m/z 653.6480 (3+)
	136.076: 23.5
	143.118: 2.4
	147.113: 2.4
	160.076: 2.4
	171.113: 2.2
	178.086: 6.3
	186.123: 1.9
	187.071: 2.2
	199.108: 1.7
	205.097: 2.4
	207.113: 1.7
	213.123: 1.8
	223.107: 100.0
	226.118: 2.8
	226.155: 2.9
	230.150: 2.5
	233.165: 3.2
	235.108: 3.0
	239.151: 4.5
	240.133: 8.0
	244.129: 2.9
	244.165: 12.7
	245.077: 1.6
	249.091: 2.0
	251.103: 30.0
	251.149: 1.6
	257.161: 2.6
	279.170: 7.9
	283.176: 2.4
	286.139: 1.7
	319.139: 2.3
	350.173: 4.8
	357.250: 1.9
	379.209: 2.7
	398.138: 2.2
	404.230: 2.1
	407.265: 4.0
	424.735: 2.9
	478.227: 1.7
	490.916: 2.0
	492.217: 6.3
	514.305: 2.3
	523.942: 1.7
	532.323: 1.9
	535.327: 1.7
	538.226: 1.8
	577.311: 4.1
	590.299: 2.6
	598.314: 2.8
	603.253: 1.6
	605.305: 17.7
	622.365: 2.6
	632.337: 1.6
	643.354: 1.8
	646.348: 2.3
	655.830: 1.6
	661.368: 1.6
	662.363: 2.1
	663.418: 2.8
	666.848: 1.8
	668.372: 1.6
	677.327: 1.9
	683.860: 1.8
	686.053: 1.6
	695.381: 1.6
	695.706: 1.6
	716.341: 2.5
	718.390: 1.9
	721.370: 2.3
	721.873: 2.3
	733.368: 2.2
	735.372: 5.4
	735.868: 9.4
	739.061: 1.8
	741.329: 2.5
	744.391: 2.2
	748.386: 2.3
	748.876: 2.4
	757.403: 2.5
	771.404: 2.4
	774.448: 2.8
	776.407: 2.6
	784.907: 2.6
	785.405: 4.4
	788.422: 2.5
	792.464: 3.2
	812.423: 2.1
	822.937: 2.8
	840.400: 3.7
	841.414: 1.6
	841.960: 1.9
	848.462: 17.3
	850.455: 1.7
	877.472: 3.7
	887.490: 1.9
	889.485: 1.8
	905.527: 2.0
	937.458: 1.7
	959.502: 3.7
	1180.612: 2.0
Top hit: SYVADENGFQPEGAHIPK
Assignment confidence: 0.99
Calculated monoisotopic mass: 1957.9170 Da; Backbone bonds with an ion: 9 of 17; From protein: Uncharacterized protein (HERILL_LOCUS6160, A0A7R8UMF6); Stretches of unproven order: S1-Y2, A4-N7, G8-Q10, P11-E12, A14-H15
Fragment ions:
- 147.113: y1
- 244.165: y2
- 357.250: y3
- 283.176: y5++
- 622.365: y6
- 848.462: y8
- 424.735: y8++
- 1180.612: y11
- 251.103: b2
- 350.173: b3
- 226.155: y2-H2O
- 959.502: y9-NH3
- 223.107: a2
- 143.118: internal VA-CO
- 171.113: internal VA
- 187.071: internal AD
- 205.097: internal GF
- 226.118: internal QP
- 245.077: internal DE
- 251.149: internal HI
- 286.139: internal VAD
- 319.139: internal NGF
- 379.209: internal GAHI
- 492.217: internal PEGAH
- 605.305: internal PEGAHI
- 136.076: imm(Y)

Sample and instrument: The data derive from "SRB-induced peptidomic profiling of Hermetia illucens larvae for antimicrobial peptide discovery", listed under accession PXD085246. The biological material was derived from Hermetia illucens. Sample details: material: whole larvae; time: fifth-instar larvae, 24 h after challenge; treatment: untreated control; extract: 8 M urea lysate, ultrafiltration filtrate (peptides). The workflow contained no protease digestion step. MS/MS on Q Exactive HF-X, fragmentation by HCD.